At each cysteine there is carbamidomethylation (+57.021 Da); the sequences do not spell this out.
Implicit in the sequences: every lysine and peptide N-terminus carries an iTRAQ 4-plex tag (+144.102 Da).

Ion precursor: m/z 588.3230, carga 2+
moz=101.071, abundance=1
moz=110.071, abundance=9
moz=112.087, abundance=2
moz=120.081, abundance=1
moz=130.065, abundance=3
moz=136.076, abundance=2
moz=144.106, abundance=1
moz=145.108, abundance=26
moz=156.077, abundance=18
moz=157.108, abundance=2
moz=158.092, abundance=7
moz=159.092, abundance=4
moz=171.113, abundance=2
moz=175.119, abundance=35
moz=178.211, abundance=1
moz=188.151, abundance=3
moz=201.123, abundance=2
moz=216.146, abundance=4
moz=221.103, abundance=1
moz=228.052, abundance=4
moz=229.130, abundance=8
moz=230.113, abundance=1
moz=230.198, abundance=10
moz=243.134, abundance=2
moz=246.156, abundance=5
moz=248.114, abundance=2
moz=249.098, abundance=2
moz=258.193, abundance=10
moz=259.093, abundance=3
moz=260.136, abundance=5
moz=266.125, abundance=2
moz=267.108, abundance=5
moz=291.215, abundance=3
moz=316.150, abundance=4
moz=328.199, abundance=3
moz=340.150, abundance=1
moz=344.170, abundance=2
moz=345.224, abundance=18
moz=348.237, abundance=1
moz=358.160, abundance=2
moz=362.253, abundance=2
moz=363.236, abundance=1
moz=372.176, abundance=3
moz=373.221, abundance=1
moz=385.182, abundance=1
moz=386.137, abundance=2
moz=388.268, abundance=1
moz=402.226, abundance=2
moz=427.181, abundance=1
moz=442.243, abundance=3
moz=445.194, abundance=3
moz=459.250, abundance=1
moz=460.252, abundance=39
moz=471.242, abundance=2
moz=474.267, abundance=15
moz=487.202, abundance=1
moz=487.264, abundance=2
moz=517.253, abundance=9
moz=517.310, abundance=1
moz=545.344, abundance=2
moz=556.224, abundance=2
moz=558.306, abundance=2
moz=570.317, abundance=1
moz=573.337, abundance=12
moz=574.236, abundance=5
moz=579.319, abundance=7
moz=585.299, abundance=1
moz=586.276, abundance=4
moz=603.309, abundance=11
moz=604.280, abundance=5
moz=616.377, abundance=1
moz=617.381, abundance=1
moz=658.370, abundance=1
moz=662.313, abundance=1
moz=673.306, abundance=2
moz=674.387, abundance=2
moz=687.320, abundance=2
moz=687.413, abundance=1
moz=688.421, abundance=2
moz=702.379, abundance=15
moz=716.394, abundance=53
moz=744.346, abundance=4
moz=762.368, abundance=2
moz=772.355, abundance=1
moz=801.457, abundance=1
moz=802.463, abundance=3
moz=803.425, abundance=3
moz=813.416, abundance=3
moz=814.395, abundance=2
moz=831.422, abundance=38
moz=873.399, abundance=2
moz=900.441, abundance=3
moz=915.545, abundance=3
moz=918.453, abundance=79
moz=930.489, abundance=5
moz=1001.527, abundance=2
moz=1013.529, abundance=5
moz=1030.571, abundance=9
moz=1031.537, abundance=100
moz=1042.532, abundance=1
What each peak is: immonium R-NH3 at 112.087, intact tag at 145.108, y1-H2O at 157.108, y1-NH3 at 158.092, internal VA at 171.113, y1 at 175.119, y2-NH3 at 229.130, a1 at 230.198, internal LE at 243.134, y2 at 246.156, b1 at 258.193, internal EE at 259.093, internal SDL at 316.150, y3-NH3 at 328.199, internal DLE-H2O at 340.150, b2 at 345.224, internal DLE at 358.160, internal LEE at 372.176, b3-H2O at 442.243, internal SDLE at 445.194, b3 at 460.252, internal LEEV at 471.242, y4 at 474.267, internal DLEE at 487.202, a4 at 545.344, b4 at 573.337, p-H2O++ at 579.319, y5-H2O at 585.299, y5 at 603.309, a5 at 674.387, b5 at 702.379, y6 at 716.394, a6 at 803.425, b6-H2O at 813.416, y7-NH3 at 814.395, b6 at 831.422, y8-H2O at 900.441, y8 at 918.453, b7 at 930.489, b8 at 1001.527
Best match: LSDLEEVAR (99%)
PTMs: only the fixed ones
Elemental formula: C47[13C]3H86N13[15N]O18
Calculated mass: 1174.6316 Da
Precursor error: -0.1 ppm
Cleavages seen: 8 of 8
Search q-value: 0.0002
Species: Mus musculus
Precursor neutral mass: 1174.631 Da

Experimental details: Sample origin: Mus musculus. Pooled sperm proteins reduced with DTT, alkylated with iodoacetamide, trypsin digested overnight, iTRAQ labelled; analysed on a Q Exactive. The sample: material: sperm; itraq mix: Cmtm4 knockout and wild type. For digestion, trypsin was used. Data acquired on Q Exactive.